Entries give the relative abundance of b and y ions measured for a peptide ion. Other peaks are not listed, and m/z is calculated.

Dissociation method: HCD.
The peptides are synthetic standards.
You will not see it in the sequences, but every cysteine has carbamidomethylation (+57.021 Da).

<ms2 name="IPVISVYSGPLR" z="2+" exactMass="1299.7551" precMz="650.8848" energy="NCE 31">
<mass_to_charge>175.119 211.144 288.203 310.213 385.256 396.224 423.297 442.277 496.282 510.329 529.309 594.343 692.373 772.460 791.441 859.492 878.473 916.514 991.557 1013.567 1090.625 1187.678</mass_to_charge>
<y>549 712 49 744 20 36 115 154 10 46 203 389 581 37 469 324 966 15 1000 19 408 192</y>
<label>"y1" "b2" "y2" "b3" "y3" "y7 2+" "b4" "y4" "y9 2+" "b5" "y5" "y11 2+" "y6" "b7" "y7" "b8" "y8" "b9" "y9" "b10" "y10" "y11"</label>
</ms2>

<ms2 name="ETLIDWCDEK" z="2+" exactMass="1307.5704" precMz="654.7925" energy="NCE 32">
<mass_to_charge>147.113 231.098 276.155 344.182 551.213 572.293 590.271 737.292 758.372 852.319 965.403 1078.487</mass_to_charge>
<y>1000 189 64 136 132 3 9 344 11 649 369 91</y>
<label>"y1" "b2" "y2" "b3" "y4" "b5" "y9 2+" "y5" "b6" "y6" "y7" "y8"</label>
</ms2>

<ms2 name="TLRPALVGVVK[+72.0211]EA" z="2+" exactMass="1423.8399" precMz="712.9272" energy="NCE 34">
<mass_to_charge>215.139 219.098 371.240 404.756 419.214 454.290 518.282 539.330 652.414 751.482 808.504 907.572 1006.641 1206.757 1210.715</mass_to_charge>
<y>67 69 203 152 355 56 26 41 124 212 547 854 1000 322 45</y>
<label>"b2" "y2" "b3" "b8 2+" "y3" "b9 2+" "y4" "b5" "b6" "b7" "b8" "b9" "b10" "b11" "y11"</label>
</ms2>

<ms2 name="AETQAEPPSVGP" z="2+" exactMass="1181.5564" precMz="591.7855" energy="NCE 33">
<mass_to_charge>116.071 173.092 201.087 272.160 302.135 430.193 456.245 501.230 553.298 630.273 727.326 911.411 982.484 1010.479 1067.500</mass_to_charge>
<y>214 460 112 30 40 81 101 94 1000 71 13 31 9 26 12</y>
<label>"y1" "y2" "b2" "y3" "b3" "b4" "y5" "b5" "y6" "b6" "b7" "b9" "y10" "b10" "b11"</label>
</ms2>